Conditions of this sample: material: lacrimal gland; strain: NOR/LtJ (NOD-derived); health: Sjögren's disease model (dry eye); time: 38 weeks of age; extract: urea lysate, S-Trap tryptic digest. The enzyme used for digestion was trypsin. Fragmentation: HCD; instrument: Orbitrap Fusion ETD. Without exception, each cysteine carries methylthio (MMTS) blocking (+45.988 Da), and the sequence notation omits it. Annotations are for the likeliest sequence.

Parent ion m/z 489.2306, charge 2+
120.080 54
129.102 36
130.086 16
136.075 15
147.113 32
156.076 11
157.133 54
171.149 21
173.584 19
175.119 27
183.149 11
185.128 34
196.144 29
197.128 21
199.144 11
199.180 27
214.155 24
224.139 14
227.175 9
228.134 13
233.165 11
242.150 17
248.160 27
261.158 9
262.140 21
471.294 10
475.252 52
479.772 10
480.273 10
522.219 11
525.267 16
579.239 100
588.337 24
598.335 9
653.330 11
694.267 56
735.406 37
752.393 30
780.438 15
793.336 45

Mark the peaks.
m/z 175.119: y1+
m/z 522.219: y4+
m/z 579.239: y5+
m/z 694.267: y6+
m/z 793.336: y7+
m/z 185.128: b2+
m/z 157.133: a2+

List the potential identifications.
{"ALVDGPCTR": "confident, 99%"}

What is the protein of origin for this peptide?
Large ribosomal subunit protein eL14 (Rpl14, Q9CR57), residues 36 to 44; the same sequence is also encoded elsewhere (other genes: 1).